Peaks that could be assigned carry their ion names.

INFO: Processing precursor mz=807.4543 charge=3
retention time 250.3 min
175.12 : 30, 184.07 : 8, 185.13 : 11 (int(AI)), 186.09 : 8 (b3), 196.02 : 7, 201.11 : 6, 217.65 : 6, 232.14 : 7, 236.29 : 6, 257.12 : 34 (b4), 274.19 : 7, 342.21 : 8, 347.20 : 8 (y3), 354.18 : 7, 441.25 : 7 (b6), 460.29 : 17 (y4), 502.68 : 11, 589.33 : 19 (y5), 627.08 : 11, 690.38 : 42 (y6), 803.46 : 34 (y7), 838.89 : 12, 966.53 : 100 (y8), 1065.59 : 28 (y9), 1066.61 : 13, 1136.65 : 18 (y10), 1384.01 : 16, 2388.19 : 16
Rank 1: GAGAIAAAVFSAIALAVYITELATR (confidence 0.90)
Chemical formula: C111H182N28O32
Calculated mass: 2419.3475 Da
Mass error: -2.7 ppm
Matched intensity: 66%
Bond coverage: 11 of 24
From protein: Putative marvel-containing potential lipid raft-associated protein (G4VKT0)
Position in protein: 126-150
Protein's organism: Schistosoma mansoni
Stretches of unproven order: G1-G3, I5-A6, A7-L15, A23-R25

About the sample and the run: The biological material was derived from Schistosoma mansoni. The sample: material: male posterior third (back end); time: adult, 45 days after mouse infection; sex: male. Peptides were produced with trypsin as the protease.